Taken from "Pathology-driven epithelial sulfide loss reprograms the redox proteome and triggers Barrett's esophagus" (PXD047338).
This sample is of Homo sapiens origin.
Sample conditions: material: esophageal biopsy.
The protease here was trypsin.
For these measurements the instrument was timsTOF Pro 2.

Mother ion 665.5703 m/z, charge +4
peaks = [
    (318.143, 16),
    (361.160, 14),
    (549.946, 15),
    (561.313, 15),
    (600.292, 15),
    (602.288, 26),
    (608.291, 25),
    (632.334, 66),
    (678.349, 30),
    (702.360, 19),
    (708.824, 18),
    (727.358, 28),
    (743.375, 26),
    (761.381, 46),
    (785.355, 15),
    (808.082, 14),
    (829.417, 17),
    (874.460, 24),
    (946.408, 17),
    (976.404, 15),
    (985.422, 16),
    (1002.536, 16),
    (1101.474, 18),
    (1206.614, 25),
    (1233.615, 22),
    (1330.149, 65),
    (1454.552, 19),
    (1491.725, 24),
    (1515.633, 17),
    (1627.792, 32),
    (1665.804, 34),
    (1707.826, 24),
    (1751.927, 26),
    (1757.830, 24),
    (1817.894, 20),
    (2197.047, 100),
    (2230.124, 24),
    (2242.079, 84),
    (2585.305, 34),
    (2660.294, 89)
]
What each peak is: y5 632.334, y6 761.381, y7 874.460, y8 1002.536, y14 1707.826, y6-H2O 743.375, y12-H2O 1491.725, y16-H2O 1817.894, parent++ 1330.149
Best hit: YSPAPGGPPGAPTELLQQLEAEEKR plus an aluminium ion in place of three protons (+23.958 Da), site not determined (40%)
Measured neutral mass: 2658.252 Da